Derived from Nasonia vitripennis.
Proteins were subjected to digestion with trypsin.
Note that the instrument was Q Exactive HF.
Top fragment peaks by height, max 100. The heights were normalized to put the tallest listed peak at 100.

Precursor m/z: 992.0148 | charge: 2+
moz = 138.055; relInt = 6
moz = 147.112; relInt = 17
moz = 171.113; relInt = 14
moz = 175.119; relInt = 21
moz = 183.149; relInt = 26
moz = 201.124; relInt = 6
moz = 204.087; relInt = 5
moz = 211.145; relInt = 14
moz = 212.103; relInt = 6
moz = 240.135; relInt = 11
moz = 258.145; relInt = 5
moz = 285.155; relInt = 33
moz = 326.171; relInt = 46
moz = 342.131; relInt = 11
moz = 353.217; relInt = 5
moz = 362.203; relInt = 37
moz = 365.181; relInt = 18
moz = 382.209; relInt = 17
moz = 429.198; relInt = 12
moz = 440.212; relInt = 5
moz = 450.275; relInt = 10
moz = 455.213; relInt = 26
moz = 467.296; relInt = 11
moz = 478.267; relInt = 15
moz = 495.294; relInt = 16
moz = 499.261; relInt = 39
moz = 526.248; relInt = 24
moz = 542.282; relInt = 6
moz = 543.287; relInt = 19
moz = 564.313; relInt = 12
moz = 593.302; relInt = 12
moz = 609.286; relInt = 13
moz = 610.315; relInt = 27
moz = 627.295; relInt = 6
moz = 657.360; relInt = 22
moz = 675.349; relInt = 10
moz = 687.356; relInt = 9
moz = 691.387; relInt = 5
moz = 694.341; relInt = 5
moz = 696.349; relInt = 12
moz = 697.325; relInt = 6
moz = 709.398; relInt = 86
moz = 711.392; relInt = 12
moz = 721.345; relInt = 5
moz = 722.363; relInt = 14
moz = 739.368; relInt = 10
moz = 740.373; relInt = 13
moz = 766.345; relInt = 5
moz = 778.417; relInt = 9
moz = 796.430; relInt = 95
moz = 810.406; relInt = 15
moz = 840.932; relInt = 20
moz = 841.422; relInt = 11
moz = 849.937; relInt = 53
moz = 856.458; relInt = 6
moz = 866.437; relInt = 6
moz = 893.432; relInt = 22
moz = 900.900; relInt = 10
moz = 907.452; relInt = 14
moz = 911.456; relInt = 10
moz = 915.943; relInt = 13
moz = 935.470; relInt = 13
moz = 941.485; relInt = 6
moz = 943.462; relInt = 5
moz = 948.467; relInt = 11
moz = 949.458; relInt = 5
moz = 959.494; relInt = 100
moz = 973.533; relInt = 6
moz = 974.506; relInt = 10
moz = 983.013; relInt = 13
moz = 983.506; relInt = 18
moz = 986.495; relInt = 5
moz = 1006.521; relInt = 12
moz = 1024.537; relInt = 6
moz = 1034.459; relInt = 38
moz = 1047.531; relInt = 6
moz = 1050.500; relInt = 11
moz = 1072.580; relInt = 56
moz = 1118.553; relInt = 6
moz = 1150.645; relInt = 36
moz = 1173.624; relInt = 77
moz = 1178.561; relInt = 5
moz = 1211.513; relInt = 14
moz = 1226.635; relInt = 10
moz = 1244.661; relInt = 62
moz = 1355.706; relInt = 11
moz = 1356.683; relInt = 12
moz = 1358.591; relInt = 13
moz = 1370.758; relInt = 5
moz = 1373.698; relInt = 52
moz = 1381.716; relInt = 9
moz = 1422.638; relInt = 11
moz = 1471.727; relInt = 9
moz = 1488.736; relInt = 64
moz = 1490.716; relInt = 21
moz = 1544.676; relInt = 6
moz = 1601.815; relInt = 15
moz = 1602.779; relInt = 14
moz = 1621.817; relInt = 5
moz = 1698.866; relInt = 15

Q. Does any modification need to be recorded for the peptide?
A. Negative.

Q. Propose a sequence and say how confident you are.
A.
1. IGNPLDEATLYSPLHSQK (0.99)

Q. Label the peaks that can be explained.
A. y1 (147.11) | y3 (362.20) | y4 (499.26) | y6 (709.40) | y7 (796.43) | y8 (959.49) | y9 (1072.58) | y10 (1173.62) | y11 (1244.66) | y12 (1373.70) | y12^2+ (687.36) | y13 (1488.74) | y14 (1601.82) | y15 (1698.87) | y15^2+ (849.94) | y17^2+ (935.47) | b2 (171.11) | b3 (285.16) | b4 (382.21) | b5 (495.29) | b6 (610.32) | b7 (739.37) | b8 (810.41) | b10 (1024.54) | b15 (1621.82) | y2-NH3 (258.15) | y6-H2O (691.39) | y7-H2O (778.42) | y8-H2O (941.49) | y12-H2O (1355.71) | y12-NH3 (1356.68) | y15-H2O^2+ (840.93) | y15-NH3^2+ (841.42) | b4-NH3 (365.18) | b5-NH3 (478.27) | b7-H2O (721.35) | b9-H2O (893.43) | b10-H2O (1006.52) | a5 (467.30) | prec-H2O^2+ (983.01) | prec-NH3^2+ (983.51) | int. PL-CO (183.15) | int. PL (211.15) | int. NP (212.10) | int. PLD (326.17) | int. LDEA (429.20) | int. NPLD (440.21) | int. PLDE (455.21) | int. PLDEA (526.25) | int. PLDEAT (627.30)

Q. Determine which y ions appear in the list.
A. y1, y3, y4, y6, y7, y8, y9, y10, y11, y12, y13, y14, y15 and y17.